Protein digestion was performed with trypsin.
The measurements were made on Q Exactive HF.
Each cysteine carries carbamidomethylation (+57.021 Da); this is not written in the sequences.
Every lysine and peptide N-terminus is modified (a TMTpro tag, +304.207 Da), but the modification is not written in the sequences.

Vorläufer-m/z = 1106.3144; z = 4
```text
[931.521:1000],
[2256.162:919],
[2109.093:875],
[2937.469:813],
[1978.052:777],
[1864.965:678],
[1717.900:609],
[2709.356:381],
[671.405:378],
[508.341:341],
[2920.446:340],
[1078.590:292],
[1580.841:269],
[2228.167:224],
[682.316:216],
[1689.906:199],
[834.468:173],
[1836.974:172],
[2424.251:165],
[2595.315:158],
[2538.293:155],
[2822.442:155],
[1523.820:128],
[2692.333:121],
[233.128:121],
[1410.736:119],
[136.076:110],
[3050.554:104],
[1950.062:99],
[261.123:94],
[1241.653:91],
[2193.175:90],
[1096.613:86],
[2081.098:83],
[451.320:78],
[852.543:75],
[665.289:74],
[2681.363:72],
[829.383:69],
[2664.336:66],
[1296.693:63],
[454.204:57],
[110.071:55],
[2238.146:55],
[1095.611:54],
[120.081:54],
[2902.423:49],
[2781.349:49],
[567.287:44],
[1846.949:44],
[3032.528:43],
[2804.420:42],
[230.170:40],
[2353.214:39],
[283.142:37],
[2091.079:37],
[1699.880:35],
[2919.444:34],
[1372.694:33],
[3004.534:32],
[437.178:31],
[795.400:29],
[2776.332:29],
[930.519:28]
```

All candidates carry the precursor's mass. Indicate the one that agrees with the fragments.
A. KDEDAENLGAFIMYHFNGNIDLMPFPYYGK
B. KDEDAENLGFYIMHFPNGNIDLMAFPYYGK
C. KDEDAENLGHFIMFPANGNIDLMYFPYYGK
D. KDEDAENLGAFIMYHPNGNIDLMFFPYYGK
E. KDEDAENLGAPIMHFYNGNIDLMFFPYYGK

(C)
Count the b and y ions that match: 12 for A, 12 for B, 27 for C, 12 for D and 12 for E.

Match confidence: very high
Matched peaks: 110.071 = imm(H), 120.081 = imm(F), 136.076 = imm(Y), 233.128 = internal-PY-CO, 261.123 = internal-PY, 283.142 = internal-PAN, 451.320 = y1+, 454.204 = internal-PANGN, 508.341 = y2+, 567.287 = internal-PANGNI, 671.405 = y3+, 834.468 = y4+, 852.543 = b2+, 931.521 = y5+, 1078.590 = y6+, 1096.613 = b4+, 1241.653 = y7+, 1296.693 = b6+, 1372.694 = y8+, 1410.736 = b7+, 1523.820 = b8+, 1580.841 = b9+, 1689.906 = a10+, 1699.880 = b10-H2O+, 1717.900 = b10+, 1836.974 = a11+, 1846.949 = b11-H2O+, 1864.965 = b11+, 1950.062 = a12+, 1978.052 = b12+, 2081.098 = a13+, 2091.079 = b13-H2O+, 2109.093 = b13+, 2228.167 = a14+, 2238.146 = b14-H2O+, 2256.162 = b14+, 2353.214 = b15+, 2424.251 = b16+, 2538.293 = b17+, 2595.315 = b18+, 2681.363 = a19+, 2692.333 = b19-NH3+, 2709.356 = b19+, 2804.420 = b20-H2O+, 2822.442 = b20+, 2919.444 = b21-H2O+, 2920.446 = b21-NH3+, 2937.469 = b21+, 3032.528 = b22-H2O+, 3050.554 = b22+